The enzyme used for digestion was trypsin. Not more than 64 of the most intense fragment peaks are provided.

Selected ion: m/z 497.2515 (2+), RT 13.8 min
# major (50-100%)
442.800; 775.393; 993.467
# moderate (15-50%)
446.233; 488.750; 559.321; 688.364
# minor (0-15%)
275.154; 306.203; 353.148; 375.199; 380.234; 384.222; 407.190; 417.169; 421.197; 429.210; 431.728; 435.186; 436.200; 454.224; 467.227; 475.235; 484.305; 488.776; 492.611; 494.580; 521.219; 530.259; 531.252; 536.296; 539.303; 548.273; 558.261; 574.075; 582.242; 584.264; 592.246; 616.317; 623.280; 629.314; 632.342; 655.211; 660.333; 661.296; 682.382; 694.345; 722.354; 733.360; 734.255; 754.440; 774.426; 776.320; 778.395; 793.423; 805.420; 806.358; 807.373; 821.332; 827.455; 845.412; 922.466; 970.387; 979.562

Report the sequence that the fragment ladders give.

Neutral precursor mass: 992.488 Da, from m/z 497.2515 at charge 2+.

y ladder (C-terminus first), start = water + proton (19.018):
y(n) 375.199: +356.181 = a gap, left open
y(n) 446.233: +71.034 = A
y(n) 559.321: +113.088 = L/I
y(n) 688.364: +129.043 = E
y(n) 775.393: +87.029 = S
y(n) 922.466: +147.073 = F
MH+ exceeds the last y ion by 71.03, corresponding to A

b ladder, read from the N-terminal end, beginning with a proton (1.007):
b(n) 435.186: +434.179 = a gap, left open
b(n) 548.273: +113.087 = L/I

What the steps support is AFSELA<gap 356.181>; they leave the rest open. L stands for leucine or isoleucine, which have the same mass.

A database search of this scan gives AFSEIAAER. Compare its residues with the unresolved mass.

356.181 Da is AER, whose residues add up to 356.181.
Its calculated mass is 992.493 Da, and the precursor gives 992.488.

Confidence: 99%
What each peak is:
375.199: y3
446.233: y4
559.321: y5
688.364: y6
775.393: y7
922.466: y8
435.186: b4
548.273: b5
429.210: y4-NH3
530.259: b5-H2O
407.190: a4